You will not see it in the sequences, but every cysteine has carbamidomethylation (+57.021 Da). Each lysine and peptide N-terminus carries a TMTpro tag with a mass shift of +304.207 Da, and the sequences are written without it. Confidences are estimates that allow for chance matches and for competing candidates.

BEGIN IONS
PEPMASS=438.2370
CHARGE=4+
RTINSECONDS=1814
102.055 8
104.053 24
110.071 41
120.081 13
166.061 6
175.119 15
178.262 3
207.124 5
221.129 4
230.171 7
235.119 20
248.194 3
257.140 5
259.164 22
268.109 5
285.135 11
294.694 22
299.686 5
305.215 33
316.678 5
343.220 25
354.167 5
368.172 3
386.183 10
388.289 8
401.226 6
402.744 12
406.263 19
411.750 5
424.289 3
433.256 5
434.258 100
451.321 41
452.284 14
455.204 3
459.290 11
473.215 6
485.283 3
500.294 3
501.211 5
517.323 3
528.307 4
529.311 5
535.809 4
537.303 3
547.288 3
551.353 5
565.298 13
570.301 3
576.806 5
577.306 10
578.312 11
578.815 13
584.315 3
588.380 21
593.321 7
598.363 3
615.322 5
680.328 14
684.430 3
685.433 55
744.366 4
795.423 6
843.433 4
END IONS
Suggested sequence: EMDTFHPHK - 0.99
PTMs: only the fixed ones
Molecular formula: C66[13C]14H122N16[15N]4O21S
Precursor mass error: +1.4 ppm
Matched intensity: 69%
Bonds covered: 8 of 8
Observed mass: 1748.919 Da
Residues the ladder does not order: none
Peak assignments:
434.26: b1
685.43: y3
110.07: Imm-H
451.32: y1
305.22: tag ion
343.22: y3++
104.05: Imm-M
294.69: y2++
588.38: y2
235.12: int. HP
406.26: a1
680.33: b3
565.30: b2
120.08: Imm-F
285.14: int. FH
386.18: int. TFH
102.06: Imm-E
593.32: y7++
257.14: int. FH-CO
411.75: y4++
207.12: int. HP-CO
501.21: int. DTFH
535.81: y6++
547.29: b2-H2O
368.17: int. TFH-H2O
537.30: a2
485.28: y5++
584.32: y7-H2O++

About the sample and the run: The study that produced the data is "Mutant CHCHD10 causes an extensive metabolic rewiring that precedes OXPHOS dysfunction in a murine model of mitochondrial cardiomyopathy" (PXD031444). The specimen is from Mus musculus. Sample details: material: heart. enzyme=trypsin. Acquisition details: instrument Orbitrap Fusion Lumos, fragmentation HCD.